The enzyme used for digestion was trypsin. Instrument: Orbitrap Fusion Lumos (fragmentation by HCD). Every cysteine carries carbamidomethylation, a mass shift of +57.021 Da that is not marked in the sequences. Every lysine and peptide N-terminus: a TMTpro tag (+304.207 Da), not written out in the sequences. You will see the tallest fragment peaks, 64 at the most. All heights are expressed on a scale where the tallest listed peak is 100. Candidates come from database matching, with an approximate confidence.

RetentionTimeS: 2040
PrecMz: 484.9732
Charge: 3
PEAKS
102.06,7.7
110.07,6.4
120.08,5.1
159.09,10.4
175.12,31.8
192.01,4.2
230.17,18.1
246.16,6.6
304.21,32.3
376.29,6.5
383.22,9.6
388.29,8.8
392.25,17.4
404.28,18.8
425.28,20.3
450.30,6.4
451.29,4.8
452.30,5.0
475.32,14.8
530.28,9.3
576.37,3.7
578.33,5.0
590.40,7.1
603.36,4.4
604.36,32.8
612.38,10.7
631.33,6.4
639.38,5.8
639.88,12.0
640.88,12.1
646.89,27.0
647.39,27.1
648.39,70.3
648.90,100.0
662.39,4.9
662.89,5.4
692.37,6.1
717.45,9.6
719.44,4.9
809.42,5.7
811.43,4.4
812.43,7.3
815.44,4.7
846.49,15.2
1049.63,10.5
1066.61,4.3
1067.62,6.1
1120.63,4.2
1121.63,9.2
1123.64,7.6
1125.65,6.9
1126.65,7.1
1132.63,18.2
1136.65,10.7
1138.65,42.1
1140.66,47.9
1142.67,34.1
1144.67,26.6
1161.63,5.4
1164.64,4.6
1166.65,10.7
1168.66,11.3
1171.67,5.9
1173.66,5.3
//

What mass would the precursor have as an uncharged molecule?
Neutral mass = 3 × (m/z − 1.00728) = 1451.898 Da.

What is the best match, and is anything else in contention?
#1 VAELEKR 99%

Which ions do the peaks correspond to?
{"y(1)": 175.12, "y(2)(2+)": 304.21, "y(4)(2+)": 425.28, "y(6)": 1049.63, "b(1)": 404.28, "b(2)": 475.32, "b(3)": 604.36, "b(4)": 717.45, "b(5)": 846.49, "y(2)-NH3": 590.40, "y(3)-NH3": 719.44, "a(1)": 376.29, "a(3)": 576.37, "immonium E": 102.06}
Probably mixed in: SWNETFHAR (3+, m/z 484.58): y(2) 246.16, y(3) 383.22, y(4) 530.28, b(2) 578.33, y(5) 631.33, b(3) 692.37